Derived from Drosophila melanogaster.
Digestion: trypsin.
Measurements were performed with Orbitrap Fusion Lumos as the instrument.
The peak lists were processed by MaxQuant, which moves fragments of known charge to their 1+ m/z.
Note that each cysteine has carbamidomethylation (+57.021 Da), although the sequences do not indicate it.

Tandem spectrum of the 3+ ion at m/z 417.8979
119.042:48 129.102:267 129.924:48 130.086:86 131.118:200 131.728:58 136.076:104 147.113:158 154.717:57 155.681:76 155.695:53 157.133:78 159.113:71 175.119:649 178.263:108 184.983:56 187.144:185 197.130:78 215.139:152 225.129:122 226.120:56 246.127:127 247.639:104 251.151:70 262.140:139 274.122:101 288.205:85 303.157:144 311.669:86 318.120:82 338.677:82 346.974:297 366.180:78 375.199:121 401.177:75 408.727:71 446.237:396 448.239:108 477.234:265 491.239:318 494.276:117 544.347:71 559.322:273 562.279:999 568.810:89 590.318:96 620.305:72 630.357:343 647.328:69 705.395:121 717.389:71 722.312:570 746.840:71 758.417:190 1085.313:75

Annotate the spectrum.
| m/z | ion |
|---|---|
| 175.12 | y(1) |
| 375.20 | y(3) |
| 446.24 | y(4) |
| 559.32 | y(5) |
| 630.36 | y(6) |
| 758.42 | y(7) |
| 448.24 | y(8)^2 |
| 494.28 | b(4) |
| 247.64 | b(4)^2 |
| 311.67 | b(5)^2 |
| 226.12 | b(2)-18 |
| 303.16 | b(5)-17^2 |
| 338.68 | b(6)-17^2 |
| 366.18 | int DIH |

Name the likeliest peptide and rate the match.
  KDIHQALAAER, firm

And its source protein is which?
Dynamin (shi, P27619), residues 241 to 251 (not unique: other genes encoding it, 1).

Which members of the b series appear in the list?
b4 and b5.